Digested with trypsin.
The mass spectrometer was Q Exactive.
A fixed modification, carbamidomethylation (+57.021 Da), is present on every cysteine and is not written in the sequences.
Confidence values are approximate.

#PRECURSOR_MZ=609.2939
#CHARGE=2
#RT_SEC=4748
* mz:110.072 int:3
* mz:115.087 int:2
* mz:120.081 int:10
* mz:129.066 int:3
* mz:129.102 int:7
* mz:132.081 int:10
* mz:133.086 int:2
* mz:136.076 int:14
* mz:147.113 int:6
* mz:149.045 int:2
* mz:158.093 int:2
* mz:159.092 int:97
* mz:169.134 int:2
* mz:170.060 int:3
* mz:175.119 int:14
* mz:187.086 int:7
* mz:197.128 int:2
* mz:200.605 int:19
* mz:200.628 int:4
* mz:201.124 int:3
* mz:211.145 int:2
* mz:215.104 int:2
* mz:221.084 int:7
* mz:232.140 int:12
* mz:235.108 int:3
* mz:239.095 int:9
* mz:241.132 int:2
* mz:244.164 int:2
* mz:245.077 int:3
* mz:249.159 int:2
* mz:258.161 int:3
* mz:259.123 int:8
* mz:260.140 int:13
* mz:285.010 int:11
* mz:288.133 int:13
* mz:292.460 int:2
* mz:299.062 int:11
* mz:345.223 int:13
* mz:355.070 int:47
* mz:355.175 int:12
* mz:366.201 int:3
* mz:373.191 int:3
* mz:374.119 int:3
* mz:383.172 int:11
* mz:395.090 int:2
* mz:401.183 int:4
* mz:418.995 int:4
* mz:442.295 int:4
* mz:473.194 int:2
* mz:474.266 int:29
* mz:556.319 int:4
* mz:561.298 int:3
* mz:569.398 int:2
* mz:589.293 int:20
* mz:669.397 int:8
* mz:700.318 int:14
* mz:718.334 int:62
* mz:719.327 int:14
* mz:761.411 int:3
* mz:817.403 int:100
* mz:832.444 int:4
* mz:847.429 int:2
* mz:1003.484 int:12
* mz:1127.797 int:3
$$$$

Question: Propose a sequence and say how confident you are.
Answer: (ac)-ATWVEDEIGR
Confidence in the match: very high, 99%

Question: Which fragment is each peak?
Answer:
m/z 817.40: y7
m/z 159.09: W immonium
m/z 718.33: y6
m/z 474.27: y4
m/z 589.29: y5
m/z 700.32: y6-H2O
m/z 175.12: y1
m/z 260.14: internal TW-CO
m/z 345.22: y3
m/z 288.13: internal TW
m/z 232.14: y2
m/z 1003.48: y8
m/z 383.17: b3-H2O
m/z 401.18: b3
m/z 374.12: internal EDE
m/z 245.08: internal ED
m/z 373.19: a3
m/z 158.09: y1-NH3
m/z 215.10: b2